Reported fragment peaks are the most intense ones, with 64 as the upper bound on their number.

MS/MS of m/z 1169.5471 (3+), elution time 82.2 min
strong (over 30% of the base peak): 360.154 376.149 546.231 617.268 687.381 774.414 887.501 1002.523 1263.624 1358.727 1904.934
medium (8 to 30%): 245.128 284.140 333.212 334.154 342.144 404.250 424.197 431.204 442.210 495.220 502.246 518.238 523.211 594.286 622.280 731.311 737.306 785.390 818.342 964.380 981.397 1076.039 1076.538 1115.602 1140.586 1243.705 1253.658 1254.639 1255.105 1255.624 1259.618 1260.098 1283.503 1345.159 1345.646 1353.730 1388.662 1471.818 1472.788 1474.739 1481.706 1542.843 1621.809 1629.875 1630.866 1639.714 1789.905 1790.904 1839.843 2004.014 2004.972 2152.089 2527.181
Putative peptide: DPFWANSYPYDFVDC(+57.02)SAIDKLDLSPWASVK
Match confidence: 99%
Next best: nothing close
Elemental formula: C163H228N36O49S; Precursor error: +0.5 ppm; Intensity explained: 75%; Observed mass: 3505.619 Da; Residues the ladder does not order: D1-F3, P9-D11, P25-W26, S28-K30
Ion assignments: b3 360.154; y6 687.381; y22^2+ 1263.624; internal-PYD 376.149; y7 774.414; b5 617.268; b4 546.231; y12 1358.727; y9 1002.523; y17 1904.934; y8 887.501; y11 1243.705; a4 518.238; internal-PYDFVD 737.306; y16 isotope 1790.904; internal-PFW 431.204; y10 1115.602; y19^2+ isotope 1076.538; y13 1471.818; internal-PF 245.128; y4 404.250; y3 333.212; b3-18 342.144; internal-PFWA 502.246; y16 1789.905; y14 1542.843; y18 2004.014; internal-FW 334.154; b8 981.397; y15 isotope 1630.866; y23^2+ 1345.159; b7 818.342; b8-17 964.380; internal-PW 284.140; internal-SPWA 442.210; y19^2+ 1076.039; y15 1629.875; y22-17^2+ 1255.105; b6 731.311; y24^2+ 1388.662

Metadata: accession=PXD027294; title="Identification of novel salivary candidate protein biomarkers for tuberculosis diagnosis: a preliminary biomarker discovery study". Sample source (organism): Homo sapiens. The protease here was trypsin. Measured on Q Exactive (HCD).